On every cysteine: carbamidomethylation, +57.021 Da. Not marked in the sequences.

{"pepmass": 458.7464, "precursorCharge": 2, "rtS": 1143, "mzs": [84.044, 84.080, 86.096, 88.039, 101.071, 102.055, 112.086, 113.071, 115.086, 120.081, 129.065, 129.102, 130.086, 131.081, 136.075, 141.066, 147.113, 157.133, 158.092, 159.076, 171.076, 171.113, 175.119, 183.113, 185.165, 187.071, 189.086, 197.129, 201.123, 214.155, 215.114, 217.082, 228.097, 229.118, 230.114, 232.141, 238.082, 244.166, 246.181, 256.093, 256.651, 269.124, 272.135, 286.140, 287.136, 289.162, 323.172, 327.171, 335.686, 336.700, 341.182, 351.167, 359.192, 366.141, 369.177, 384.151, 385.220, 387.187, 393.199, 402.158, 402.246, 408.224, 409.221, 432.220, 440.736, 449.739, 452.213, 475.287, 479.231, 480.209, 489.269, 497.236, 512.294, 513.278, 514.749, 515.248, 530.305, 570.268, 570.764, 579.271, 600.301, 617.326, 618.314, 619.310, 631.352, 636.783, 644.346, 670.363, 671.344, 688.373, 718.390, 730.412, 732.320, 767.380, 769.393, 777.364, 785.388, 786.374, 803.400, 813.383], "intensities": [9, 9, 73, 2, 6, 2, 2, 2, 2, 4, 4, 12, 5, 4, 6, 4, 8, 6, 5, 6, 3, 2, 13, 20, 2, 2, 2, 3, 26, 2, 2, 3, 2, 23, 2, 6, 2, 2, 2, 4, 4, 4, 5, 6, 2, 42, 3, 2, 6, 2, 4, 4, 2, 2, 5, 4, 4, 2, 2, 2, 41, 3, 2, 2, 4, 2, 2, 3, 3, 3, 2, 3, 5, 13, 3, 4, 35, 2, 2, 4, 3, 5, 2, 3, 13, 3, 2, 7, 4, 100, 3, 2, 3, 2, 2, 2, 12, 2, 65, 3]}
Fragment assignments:
- 175.12: y1 +R
- 402.25: y4 +GVA
- 618.31: y6 +SE
- 803.40: y8 +NA
- 515.25: b5
- 671.34: b7 +GV
- 158.09: y1-NH3
- 385.22: y4-NH3
- 513.28: y5-H2O
- 600.30: y6-H2O
- 785.39: y8-H2O
- 786.37: y8-NH3
- 393.20: y8-H2O++
- 369.18: b4-NH3
- 497.24: b5-H2O
- 449.74: precursor-H2O++
- 286.14: internal EGV
- 84.04: imm. E-H2O
- 86.10: imm. L/I
- 102.06: imm. E
- 112.09: imm. R-NH3
Candidate: LNASEGVAR (highly likely, 90%)
Modifications: none
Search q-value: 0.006
Protein: Uncharacterized protein (KIW84_063953, A0A9D4WB73)
Protein positions: 96-104
Neutral mass: 915.478 Da

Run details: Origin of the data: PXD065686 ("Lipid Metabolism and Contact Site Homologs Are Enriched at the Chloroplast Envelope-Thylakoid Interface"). Sample origin: Lathyrus oleraceus. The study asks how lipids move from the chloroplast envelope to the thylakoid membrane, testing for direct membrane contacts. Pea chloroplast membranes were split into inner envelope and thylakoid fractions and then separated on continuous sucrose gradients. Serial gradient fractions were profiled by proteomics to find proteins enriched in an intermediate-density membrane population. Sample details: material: chloroplast membrane fraction; extract: sucrose gradient membrane fraction, in-gel tryptic digest. Digestion enzyme: trypsin. The instrument used was Orbitrap Eclipse.